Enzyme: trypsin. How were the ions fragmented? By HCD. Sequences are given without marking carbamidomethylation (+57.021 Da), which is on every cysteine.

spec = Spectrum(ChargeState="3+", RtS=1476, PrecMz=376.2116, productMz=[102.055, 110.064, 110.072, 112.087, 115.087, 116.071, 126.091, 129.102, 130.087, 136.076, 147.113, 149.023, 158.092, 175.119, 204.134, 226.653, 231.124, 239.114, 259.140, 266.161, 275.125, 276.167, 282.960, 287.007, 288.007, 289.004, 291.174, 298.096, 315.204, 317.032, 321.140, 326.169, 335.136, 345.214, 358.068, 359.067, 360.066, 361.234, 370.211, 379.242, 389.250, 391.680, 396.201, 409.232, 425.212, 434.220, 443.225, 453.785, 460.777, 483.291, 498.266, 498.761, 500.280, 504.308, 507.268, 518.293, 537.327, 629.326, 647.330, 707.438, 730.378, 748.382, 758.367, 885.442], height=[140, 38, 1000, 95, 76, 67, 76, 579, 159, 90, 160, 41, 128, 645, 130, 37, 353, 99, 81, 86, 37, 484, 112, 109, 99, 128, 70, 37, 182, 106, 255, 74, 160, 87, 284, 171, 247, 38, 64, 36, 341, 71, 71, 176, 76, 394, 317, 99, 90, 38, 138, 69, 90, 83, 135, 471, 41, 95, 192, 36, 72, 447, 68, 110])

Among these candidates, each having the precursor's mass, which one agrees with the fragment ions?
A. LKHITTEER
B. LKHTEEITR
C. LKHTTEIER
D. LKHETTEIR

The answer is B.

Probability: 0.99
Annotated peaks: 175.119 = y1 | 276.167 = y2 | 389.250 = y3 | 518.293 = y4 | 647.330 = y5 | 748.382 = y6 | 885.442 = y7 | 443.225 = y7²⁺ | 507.268 = y8²⁺ | 379.242 = b3 | 158.092 = y1-NH3 | 259.140 = y2-NH3 | 500.280 = y4-H2O | 629.326 = y5-H2O | 730.378 = y6-H2O | 434.220 = y7-H2O²⁺ | 498.266 = y8-H2O²⁺ | 498.761 = y8-NH3²⁺ | 361.234 = b3-H2O | 370.211 = prec-H2O³⁺ | 239.114 = internal HT | 266.161 = internal KH | 102.055 = imm. E | 110.072 = imm. H | 112.087 = imm. R-NH3